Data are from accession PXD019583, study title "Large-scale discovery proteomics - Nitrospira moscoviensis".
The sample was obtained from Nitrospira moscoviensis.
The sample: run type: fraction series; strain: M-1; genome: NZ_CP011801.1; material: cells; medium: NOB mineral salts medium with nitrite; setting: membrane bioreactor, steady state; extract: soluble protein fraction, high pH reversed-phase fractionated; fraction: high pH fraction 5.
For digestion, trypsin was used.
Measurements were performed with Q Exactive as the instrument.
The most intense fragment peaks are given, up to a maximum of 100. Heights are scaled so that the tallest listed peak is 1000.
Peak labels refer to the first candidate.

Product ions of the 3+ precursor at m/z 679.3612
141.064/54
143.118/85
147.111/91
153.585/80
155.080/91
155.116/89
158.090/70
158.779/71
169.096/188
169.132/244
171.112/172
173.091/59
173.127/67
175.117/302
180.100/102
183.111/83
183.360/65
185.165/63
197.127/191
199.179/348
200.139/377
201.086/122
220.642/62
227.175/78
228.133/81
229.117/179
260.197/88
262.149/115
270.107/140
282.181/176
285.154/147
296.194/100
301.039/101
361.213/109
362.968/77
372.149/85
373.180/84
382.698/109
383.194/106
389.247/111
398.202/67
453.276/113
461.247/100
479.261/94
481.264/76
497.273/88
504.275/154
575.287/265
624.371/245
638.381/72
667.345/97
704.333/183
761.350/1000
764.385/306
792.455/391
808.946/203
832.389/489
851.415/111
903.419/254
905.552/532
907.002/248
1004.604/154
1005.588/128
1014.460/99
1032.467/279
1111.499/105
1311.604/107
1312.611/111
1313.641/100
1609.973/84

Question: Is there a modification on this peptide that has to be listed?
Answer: No.

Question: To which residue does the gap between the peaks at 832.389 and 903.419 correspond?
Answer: Gap 71.030: alanine (A), residue mass 71.037.

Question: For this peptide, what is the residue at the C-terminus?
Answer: It is arginine (R).

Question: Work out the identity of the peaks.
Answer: 175.12 (y1 +R) | 262.15 (y2 +S) | 461.25 (y4 +AQ) | 575.29 (y5 +N) | 704.33 (y6 +E) | 761.35 (y7 +G) | 832.39 (y8 +A) | 903.42 (y9 +A) | 1032.47 (y10 +E) | 624.37 (b6) | 361.21 (b7(2+) +P) | 792.46 (b8 +A) | 905.55 (b9 +L) | 453.28 (b9(2+)) | 1004.60 (b10 +V) | 638.38 (b13(2+) +EAA) | 158.09 (y1-NH3) | 373.18 (y3-NH3) | 1014.46 (y10-H2O) | 155.08 (internal GP) | 169.10 (internal PA) | 173.09 (internal EA-CO) | 201.09 (internal EA) | 229.12 (internal ID) | 270.11 (internal DGP) | 282.18 (internal LPA) | 372.15 (internal AGEN) | 383.19 (internal IDGP)

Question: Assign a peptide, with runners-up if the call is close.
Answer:
* KIDGPLPALVEAAGENAQSR (0.99)

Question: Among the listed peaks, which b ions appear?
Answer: b6, b7, b8, b9, b10 and b13.

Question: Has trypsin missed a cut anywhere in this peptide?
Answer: Yes, 1; the enzyme did not cut after K1.